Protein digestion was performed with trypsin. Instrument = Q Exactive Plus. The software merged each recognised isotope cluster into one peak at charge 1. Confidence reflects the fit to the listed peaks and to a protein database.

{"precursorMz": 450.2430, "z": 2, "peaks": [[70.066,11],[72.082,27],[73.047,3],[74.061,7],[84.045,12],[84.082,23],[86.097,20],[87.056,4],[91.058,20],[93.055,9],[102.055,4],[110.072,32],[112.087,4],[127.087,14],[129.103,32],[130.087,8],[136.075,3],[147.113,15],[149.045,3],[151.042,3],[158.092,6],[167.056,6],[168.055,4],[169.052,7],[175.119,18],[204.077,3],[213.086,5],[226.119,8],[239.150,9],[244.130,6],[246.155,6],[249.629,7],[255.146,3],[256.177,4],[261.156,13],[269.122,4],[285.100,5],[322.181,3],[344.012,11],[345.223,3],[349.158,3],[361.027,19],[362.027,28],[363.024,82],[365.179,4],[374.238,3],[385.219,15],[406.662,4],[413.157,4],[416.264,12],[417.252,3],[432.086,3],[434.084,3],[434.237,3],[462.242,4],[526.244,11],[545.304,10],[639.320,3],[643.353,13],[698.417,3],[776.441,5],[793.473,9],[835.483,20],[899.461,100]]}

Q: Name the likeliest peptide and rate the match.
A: HM[+15.9949]QIINK
Confidence in the match: secure

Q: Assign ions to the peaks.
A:
* 84.045 = imm(Q-NH3)
* 84.082 = imm(K-NH3)
* 86.097 = imm(L/I)
* 87.056 = imm(N)
* 110.072 = imm(H)
* 129.103 = y1-H2O+
* 130.087 = y1-NH3+
* 147.113 = y1+
* 244.130 = y2-NH3+
* 261.156 = y2+
* 285.100 = b2+
* 349.158 = b3-CH4SO+
* 374.238 = y3+
* 413.157 = b3+
* 462.242 = b4-CH4SO+
* 526.244 = b4+
* 639.320 = b5+
* 698.417 = y6-CH4SO+